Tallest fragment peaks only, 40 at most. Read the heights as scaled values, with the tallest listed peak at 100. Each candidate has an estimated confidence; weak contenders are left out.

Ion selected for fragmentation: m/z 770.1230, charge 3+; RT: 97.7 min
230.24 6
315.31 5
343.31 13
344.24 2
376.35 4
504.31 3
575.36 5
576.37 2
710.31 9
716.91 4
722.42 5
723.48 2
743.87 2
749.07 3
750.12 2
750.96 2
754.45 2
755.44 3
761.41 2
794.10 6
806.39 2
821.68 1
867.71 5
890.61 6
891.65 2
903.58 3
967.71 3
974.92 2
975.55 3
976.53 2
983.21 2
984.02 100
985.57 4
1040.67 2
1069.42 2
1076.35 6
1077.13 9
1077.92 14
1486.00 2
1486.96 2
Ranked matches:
* (tmt)-IPQVRPPVSTNPAFAQK(tmt) (confidence 99%)
PTMs: a TMT 6/10/11-plex tag on the N-terminus and a TMT 6/10/11-plex tag on K17
Molecular formula: C100[13C]8H176N26[15N]2O27
Theoretical neutral mass: 2307.3469 Da
Mass error: +0.1 ppm
Share of listed intensity explained: 66%
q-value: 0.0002
From protein: dihydropyrimidine dehydrogenase (NADP(+)) (PAPYR_7651, A0ABQ8UI72)
Location: 166-182
Protein's organism: Paratrimastix pyriformis
Observed mass: 2307.347 Da
Residues the ladder does not order: P2-N11, P12-A13
Peaks accounted for: {"a1": 315.31, "b1": 343.31, "y1": 376.35, "y2": 504.31, "y3": 575.36, "y3 M+1": 576.37, "b11²⁺": 710.31, "y4": 722.42, "y4 M+1": 723.48, "b13²⁺": 794.10, "b14²⁺": 867.71, "y6": 890.61, "y6 M+1": 891.65, "y16²⁺": 984.02}

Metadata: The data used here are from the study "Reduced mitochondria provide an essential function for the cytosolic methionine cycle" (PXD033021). This one is from Paratrimastix pyriformis. Sample conditions: material: cells; tmt channels: differential centrifugation subcellular fractions (LOPIT). The proteins underwent trypsin digestion. MS instrument: Orbitrap Fusion | fragmentation: CID. The fragment scans are low resolution (about ±0.5 m/z).